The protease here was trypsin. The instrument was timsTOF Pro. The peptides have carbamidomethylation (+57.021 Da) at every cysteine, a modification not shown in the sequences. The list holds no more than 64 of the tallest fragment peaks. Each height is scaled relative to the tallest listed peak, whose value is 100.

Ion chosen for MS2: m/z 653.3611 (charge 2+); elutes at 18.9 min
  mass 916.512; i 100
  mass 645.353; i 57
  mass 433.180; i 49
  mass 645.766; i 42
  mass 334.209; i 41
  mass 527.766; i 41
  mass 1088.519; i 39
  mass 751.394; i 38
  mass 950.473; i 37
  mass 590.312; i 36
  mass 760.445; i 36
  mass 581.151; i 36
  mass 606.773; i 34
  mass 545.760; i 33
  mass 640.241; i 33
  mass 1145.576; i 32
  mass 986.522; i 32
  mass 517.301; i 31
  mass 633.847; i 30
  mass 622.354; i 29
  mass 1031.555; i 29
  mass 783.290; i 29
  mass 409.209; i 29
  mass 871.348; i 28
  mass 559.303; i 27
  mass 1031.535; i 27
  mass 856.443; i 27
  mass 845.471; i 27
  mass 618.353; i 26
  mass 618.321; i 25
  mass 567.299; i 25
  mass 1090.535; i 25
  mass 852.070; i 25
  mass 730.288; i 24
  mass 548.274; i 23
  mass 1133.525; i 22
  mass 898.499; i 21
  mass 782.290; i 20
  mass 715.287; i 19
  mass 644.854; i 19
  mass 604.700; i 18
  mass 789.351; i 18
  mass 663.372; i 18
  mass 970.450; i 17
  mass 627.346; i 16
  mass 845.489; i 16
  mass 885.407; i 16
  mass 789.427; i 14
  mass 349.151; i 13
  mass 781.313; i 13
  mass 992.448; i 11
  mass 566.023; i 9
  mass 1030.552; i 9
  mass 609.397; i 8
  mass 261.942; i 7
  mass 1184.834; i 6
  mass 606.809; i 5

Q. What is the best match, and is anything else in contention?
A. KFNASQLITQR - confident

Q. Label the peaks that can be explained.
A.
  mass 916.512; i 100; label y8
  mass 645.353; i 57; label unknown
  mass 433.180; i 49; label unknown
  mass 645.766; i 42; label unknown
  mass 334.209; i 41; label unknown
  mass 527.766; i 41; label unknown
  mass 1088.519; i 39; label unknown
  mass 751.394; i 38; label unknown
  mass 950.473; i 37; label unknown
  mass 590.312; i 36; label unknown
  mass 760.445; i 36; label unknown
  mass 581.151; i 36; label unknown
  mass 606.773; i 34; label unknown
  mass 545.760; i 33; label unknown
  mass 640.241; i 33; label unknown
  mass 1145.576; i 32; label unknown
  mass 986.522; i 32; label b9-NH3
  mass 517.301; i 31; label y4
  mass 633.847; i 30; label unknown
  mass 622.354; i 29; label unknown
  mass 1031.555; i 29; label unknown
  mass 783.290; i 29; label unknown
  mass 409.209; i 29; label unknown
  mass 871.348; i 28; label unknown
  mass 559.303; i 27; label unknown
  mass 1031.535; i 27; label unknown
  mass 856.443; i 27; label unknown
  mass 845.471; i 27; label unknown
  mass 618.353; i 26; label unknown
  mass 618.321; i 25; label unknown
  mass 567.299; i 25; label unknown
  mass 1090.535; i 25; label unknown
  mass 852.070; i 25; label unknown
  mass 730.288; i 24; label unknown
  mass 548.274; i 23; label b5
  mass 1133.525; i 22; label unknown
  mass 898.499; i 21; label y8-H2O
  mass 782.290; i 20; label unknown
  mass 715.287; i 19; label unknown
  mass 644.854; i 19; label precursor-NH3²⁺
  mass 604.700; i 18; label unknown
  mass 789.351; i 18; label unknown
  mass 663.372; i 18; label unknown
  mass 970.450; i 17; label unknown
  mass 627.346; i 16; label unknown
  mass 845.489; i 16; label y7
  mass 885.407; i 16; label unknown
  mass 789.427; i 14; label b7
  mass 349.151; i 13; label unknown
  mass 781.313; i 13; label unknown
  mass 992.448; i 11; label unknown
  mass 566.023; i 9; label unknown
  mass 1030.552; i 9; label y9
  mass 609.397; i 8; label unknown
  mass 261.942; i 7; label unknown
  mass 1184.834; i 6; label unknown
  mass 606.809; i 5; label unknown

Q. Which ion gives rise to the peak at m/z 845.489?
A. What appears at m/z 845.489 is y7, namely the last 7 residues (SQLITQR), charge 1+.

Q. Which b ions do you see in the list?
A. b5 and b7.

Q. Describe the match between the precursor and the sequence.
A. Theoretical m/z = 653.3673, thus error = -9.5 ppm.

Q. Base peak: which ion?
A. The identity of the m/z 916.512 peak is y8: the last 8 residues (ASQLITQR), charge 1+.